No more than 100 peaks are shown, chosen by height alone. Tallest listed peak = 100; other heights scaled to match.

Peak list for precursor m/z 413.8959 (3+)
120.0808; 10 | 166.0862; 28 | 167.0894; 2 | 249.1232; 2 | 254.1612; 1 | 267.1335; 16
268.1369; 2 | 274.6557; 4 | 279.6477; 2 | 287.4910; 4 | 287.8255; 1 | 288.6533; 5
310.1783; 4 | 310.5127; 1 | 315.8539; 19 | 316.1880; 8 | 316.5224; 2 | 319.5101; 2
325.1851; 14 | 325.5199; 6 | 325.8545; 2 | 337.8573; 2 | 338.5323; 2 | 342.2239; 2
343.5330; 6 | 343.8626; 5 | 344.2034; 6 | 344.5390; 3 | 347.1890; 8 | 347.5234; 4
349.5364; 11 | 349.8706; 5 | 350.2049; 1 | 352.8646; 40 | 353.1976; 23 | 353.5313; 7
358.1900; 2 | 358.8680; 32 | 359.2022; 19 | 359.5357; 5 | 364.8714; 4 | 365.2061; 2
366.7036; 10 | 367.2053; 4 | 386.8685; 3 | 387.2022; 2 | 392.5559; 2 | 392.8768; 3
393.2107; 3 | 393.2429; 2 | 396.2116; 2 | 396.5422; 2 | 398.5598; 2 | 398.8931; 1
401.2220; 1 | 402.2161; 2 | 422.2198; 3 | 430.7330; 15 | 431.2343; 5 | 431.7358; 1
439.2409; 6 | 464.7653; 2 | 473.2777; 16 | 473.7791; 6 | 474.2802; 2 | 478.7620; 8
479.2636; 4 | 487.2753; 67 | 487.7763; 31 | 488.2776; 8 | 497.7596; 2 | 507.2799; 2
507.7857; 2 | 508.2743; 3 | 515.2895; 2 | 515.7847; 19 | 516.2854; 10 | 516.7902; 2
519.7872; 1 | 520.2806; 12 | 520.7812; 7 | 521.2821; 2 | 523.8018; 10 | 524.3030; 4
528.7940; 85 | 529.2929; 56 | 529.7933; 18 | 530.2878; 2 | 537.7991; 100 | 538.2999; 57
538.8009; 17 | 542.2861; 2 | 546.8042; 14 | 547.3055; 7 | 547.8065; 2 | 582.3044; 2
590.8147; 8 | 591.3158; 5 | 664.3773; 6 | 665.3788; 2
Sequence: RPANHRQLTF
Certainty: 0.99
Competing matches: nothing close
PTMs: none; Monoisotopic mass: 1238.6632 Da; Share of listed intensity explained: 58%; Measured neutral mass: 1238.666 Da
Ion assignments:
m/z 166.0862: y1
m/z 267.1335: y2
m/z 508.2743: y4
m/z 664.3773: y5
m/z 401.2220: y6++
m/z 542.2861: y9++
m/z 254.1612: b2
m/z 439.2409: b4
m/z 288.6533: b5++
m/z 366.7036: b6++
m/z 430.7330: b7++
m/z 487.2753: b8++
m/z 537.7991: b9++
m/z 249.1232: y2-H2O
m/z 279.6477: b5-H2O++
m/z 358.1900: b6-NH3++
m/z 478.7620: b8-NH3++
m/z 528.7940: b9-H2O++
m/z 120.0808: immonium F
m/z 167.0894: y1 M+1
m/z 268.1369: y2 M+1
m/z 367.2053: b6++ M+1
m/z 431.2343: b7++ M+1
m/z 431.7358: b7++ M+2
m/z 479.2636: b8-NH3++ M+1
m/z 487.7763: b8++ M+1
m/z 488.2776: b8++ M+2
m/z 529.2929: b9-H2O++ M+1
m/z 529.7933: b9-H2O++ M+2
m/z 538.2999: b9++ M+1
m/z 538.8009: b9++ M+2
m/z 665.3788: y5 M+1

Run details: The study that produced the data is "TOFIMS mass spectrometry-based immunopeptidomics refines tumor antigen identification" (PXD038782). Sample from Homo sapiens. Sample conditions: extract: HLA ligand immunoaffinity purification; method: Orbitrap Fusion Lumos DDA. Proteolytic digestion was not part of the sample preparation. The peptide ions were fragmented by CID.